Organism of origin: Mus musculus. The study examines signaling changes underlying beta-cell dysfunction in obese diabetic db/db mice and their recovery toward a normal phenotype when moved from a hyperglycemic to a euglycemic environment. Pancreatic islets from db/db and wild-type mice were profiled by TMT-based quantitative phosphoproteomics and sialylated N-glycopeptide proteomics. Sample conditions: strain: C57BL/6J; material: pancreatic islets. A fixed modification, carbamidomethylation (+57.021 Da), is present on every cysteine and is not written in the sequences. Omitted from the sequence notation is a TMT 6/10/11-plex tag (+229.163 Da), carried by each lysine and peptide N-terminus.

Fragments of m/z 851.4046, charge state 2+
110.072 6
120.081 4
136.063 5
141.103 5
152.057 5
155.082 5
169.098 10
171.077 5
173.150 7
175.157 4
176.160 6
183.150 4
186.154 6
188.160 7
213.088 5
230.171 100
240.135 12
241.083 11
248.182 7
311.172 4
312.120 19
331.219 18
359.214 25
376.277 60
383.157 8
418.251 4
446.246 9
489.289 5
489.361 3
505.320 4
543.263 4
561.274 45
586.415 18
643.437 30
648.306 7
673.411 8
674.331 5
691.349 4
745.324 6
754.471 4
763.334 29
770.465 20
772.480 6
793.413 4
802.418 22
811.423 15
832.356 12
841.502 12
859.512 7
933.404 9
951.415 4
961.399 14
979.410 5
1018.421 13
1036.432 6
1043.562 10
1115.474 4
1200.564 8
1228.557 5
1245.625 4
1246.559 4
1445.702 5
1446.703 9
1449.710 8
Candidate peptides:
#1 ESDSDS(+79.97)EGPIK (confidence 99%)
Modified residues: phosphorylation on S6; Chemical formula: C62[13C]8H115N14[15N]2O30P; Calculated mass: 1700.7912 Da; Precursor mass error: +2.0 ppm; Intensity explained: 63%; Organism: Mus musculus; Measured neutral mass: 1700.795 Da
Peak annotations: 376.28 is y1, 489.36 is y2, 586.42 is y3, 643.44 is y4, 772.48 is y5, 359.21 is b1, 446.25 is b2, 561.27 is b3, 648.31 is b4, 763.33 is b5, 754.47 is y5-H2O, 841.50 is y6-H3PO4, 1043.56 is y8-H3PO4, 1245.63 is y10-H3PO4, 543.26 is b3-H2O, 745.32 is b5-H2O, 832.36 is b6-H3PO4, 961.40 is b7-H3PO4, 1018.42 is b8-H3PO4, 1115.47 is b9-H3PO4, 1228.56 is b10-H3PO4, 331.22 is a1, 418.25 is a2, 802.42 is precursor-H3PO4++, 155.08 is int GP, 230.17 is intact tag